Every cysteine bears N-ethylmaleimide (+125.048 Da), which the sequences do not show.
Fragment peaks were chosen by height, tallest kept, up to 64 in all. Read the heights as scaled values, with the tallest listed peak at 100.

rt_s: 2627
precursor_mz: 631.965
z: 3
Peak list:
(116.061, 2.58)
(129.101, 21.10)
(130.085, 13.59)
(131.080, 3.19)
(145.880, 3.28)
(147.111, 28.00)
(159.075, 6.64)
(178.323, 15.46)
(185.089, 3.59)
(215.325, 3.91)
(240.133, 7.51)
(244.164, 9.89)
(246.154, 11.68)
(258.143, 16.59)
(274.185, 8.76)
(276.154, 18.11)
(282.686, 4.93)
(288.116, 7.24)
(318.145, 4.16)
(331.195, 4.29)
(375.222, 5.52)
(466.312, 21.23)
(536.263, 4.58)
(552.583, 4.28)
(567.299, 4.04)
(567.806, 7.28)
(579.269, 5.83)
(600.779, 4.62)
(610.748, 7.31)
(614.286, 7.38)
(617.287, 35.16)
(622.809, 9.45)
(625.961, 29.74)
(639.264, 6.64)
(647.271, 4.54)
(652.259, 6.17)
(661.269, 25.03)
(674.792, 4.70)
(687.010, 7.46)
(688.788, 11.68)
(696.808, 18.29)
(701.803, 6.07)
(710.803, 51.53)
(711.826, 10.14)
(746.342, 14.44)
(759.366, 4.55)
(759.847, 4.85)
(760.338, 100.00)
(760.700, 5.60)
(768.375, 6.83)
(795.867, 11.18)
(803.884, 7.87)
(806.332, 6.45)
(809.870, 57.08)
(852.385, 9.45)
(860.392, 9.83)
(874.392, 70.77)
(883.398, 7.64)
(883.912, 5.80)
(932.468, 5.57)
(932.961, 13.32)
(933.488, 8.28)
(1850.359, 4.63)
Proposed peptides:
  TGEALAGPGGQGGETVVVEK and a calcium ion in place of two protons (+37.947 Da), position not fixed by the fragments	40%
Labelled peaks: 129.101 (y1-H2O) | 130.085 (y1-NH3) | 131.080 (a2) | 147.111 (y1) | 159.075 (b2) | 258.143 (y2-H2O) | 276.154 (y2) | 288.116 (b3) | 375.222 (y3) | 536.263 (y17^3) | 579.269 (y18^3) | 625.961 (prec-H2O^3) | 711.826 (y15^2) | 759.366 (y16-H2O^2) | 759.847 (y16-NH3^2) | 768.375 (y16^2) | 803.884 (y17^2)

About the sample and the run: Species in the dataset: Yarrowia lipolytica and Rhodotorula toruloides. Recorded for this sample: strain: IFO0880; material: cells; method: label-free data-dependent acquisition, Orbitrap Fusion Lumos. The peptides come from proteins digested with trypsin. Fragmented using HCD.